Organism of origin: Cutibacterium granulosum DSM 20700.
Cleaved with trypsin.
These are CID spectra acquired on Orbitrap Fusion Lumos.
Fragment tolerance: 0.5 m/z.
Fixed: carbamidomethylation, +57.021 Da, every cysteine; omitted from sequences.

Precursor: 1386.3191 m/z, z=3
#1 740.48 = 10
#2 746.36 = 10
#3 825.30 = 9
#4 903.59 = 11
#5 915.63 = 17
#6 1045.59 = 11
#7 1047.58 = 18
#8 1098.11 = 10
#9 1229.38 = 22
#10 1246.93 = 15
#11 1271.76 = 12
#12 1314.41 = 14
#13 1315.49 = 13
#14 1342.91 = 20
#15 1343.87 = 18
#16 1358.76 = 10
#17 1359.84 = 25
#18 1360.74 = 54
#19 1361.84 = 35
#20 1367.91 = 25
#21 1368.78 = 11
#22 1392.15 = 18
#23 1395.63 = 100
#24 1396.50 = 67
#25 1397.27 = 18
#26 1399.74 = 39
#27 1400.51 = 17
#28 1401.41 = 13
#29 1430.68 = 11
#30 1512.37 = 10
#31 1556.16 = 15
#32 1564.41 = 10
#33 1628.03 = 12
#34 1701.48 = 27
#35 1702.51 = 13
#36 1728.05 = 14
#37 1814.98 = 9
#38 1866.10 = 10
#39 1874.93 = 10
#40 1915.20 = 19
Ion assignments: 825.30 is y15++, 903.59 is b8, 1359.84 is b12, 1399.74 is y26++, 1628.03 is y30++, 1701.48 is y31++, 1814.98 is y33++
Top hit: TLVNTNIFQSQIPGGM(ox)LSNMESQ(deam)LEAQGAGDRMDEVMK
Conf.: 20%
Could also be: TLVNTNIFQSQIPGGM(ox)LSN(deam)MESQLEAQGAGDRMDEVMK (prob. 20%); TLVNTNIFQSQIPGGM(ox)LSNMESQLEAQ(deam)GAGDRMDEVMK (prob. 5%)